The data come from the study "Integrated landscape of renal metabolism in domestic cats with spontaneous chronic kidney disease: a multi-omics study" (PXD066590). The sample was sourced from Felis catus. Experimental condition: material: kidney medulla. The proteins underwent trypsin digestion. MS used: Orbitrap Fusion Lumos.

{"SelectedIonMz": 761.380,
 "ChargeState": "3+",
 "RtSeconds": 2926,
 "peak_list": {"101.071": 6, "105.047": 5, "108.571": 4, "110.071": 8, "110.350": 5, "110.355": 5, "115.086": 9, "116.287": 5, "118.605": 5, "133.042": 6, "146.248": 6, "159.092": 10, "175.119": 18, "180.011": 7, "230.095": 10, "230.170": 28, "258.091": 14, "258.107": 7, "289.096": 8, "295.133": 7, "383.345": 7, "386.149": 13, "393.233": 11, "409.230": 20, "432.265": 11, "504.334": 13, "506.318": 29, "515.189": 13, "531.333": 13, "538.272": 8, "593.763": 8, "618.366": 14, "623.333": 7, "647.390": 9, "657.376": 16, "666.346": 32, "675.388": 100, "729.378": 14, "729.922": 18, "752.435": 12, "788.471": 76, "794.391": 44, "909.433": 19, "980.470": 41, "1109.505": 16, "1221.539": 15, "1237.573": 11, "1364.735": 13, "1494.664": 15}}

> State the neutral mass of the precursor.
In daltons, 2281.118, from (m/z − 1.00728) × 3.

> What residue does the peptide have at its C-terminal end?
Arginine, written R.

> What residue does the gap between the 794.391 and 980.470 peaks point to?
The separation is 186.079, consistent with tryptophan (W) at residue mass 186.079.

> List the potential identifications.
(tmt)-TTVSGIPC(cam)QEWGAQEPHR [0.99]

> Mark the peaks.
b5 675.388; b6 788.471; y7 794.391; y8 980.470; whole tag 230.170; y3 409.230; y1 175.119; y9 1109.505; b5-18 657.376; y12 1494.664; b4 618.366; int. PC(cam) 258.091; int. PC(cam)Q 386.149; int. PC(cam)QE 515.189; b3 531.333; y10 1237.573; b2 432.265; int. PC(cam)-28 230.095; W immonium 159.092; a5 647.390; int. C(cam)Q 289.096; H immonium 110.071; y4 538.272; int. QE 258.107; Q immonium 101.071; C(cam) immonium 133.042

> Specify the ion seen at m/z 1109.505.
Ion: y9. m/z: 1109.505. Corresponds to the last 9 residues (EWGAQEPHR), charge 1+.

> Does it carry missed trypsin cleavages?
The peptide contains none.